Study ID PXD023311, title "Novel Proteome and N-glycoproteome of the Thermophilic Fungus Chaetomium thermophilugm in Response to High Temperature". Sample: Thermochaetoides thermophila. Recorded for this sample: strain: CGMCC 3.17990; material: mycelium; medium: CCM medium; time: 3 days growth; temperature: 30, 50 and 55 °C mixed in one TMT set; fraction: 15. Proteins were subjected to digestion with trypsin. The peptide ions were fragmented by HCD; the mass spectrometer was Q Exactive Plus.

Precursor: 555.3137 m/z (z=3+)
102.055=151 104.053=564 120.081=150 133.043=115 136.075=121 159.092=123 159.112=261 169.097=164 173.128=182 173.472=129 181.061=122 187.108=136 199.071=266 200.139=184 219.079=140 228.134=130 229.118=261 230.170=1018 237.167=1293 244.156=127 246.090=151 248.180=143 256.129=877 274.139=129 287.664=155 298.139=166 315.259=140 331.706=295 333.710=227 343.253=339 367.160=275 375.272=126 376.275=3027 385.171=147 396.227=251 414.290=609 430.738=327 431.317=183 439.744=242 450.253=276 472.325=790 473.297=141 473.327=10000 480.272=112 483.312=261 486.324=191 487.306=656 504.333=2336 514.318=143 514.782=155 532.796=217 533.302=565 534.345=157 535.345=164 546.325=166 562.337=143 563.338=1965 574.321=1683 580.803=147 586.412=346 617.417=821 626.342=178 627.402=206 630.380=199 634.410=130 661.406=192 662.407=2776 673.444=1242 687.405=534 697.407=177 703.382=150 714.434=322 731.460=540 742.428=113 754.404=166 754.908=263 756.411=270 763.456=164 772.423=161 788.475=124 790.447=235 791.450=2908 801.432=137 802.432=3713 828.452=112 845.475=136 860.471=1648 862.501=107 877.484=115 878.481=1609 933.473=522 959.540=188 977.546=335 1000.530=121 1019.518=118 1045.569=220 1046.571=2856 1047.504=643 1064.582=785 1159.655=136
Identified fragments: 802.43 [b5] | 376.28 [y1] | 504.33 [y2] | 574.32 [b3] | 230.17 [tag ion] | 617.42 [y3] | 487.31 [y2-NH3] | 414.29 [b2] | 104.05 [immonium M] | 731.46 [y4] | 687.41 [b4] | 933.47 [b6] | 343.25 [b1] | 714.43 [y4-NH3] | 486.32 [y2-H2O] | 546.33 [a3] | 315.26 [a1] | 845.48 [y5-NH3] | 244.16 [y2-NH3++] | 133.04 [immonium C(cam)] | 862.50 [y5]
Likeliest peptide: (tmt)-IAC(cam)LDMNLQK(tmt)
Estimated confidence: firm, 99%
Mods: a TMT 6/10/11-plex tag on the N-terminus, carbamidomethylation on C3 and a TMT 6/10/11-plex tag on K10; Molecular formula: C66[13C]8H128N16[15N]2O20S2; Calculated mass: 1662.9203 Da; Share of listed intensity explained: 30%; Backbone bonds with an ion: 9 of 9; Protein match: T-complex protein 1 subunit alpha (CTHT_0036130, G0S7A2)